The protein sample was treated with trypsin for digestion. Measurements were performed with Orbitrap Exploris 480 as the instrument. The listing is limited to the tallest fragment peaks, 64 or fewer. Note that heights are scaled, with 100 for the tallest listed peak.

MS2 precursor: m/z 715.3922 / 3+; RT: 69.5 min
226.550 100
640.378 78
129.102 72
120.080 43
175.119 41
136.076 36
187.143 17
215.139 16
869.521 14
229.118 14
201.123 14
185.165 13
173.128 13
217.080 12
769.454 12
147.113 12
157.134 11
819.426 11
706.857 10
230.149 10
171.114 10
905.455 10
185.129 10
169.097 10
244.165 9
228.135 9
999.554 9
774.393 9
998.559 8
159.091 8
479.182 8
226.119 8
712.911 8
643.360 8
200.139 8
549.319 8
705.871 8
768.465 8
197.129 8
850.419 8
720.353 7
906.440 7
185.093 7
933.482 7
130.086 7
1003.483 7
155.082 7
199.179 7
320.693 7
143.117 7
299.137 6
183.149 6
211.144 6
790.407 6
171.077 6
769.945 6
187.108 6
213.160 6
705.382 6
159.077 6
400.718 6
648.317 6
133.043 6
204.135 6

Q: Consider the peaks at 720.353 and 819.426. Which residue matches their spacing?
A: The residue mass of valine (V) is 99.068, which matches the gap of 99.073.

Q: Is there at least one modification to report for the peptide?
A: No reportable modification.

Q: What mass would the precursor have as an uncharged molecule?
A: 2143.155 Da = 3 × (m/z − 1.00728).

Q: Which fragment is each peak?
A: y6 = 640.378 | F immonium = 120.080 | y1 = 175.119 | y8 = 869.521 | b2 = 217.080 | y14^2+ = 769.454 | b7 = 819.426 | y9 isotope = 999.554 | y9 = 998.559 | b4 = 479.182 | y13^2+ = 712.911 | y10^2+ = 549.319 | y7 = 768.465 | b6 = 720.353 | y6^2+ = 320.693

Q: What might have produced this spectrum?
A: TDFDKLVIDVETKPSIAPR
Certainty: 0.99

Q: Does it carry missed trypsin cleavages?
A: Missed sites: 1, after K5.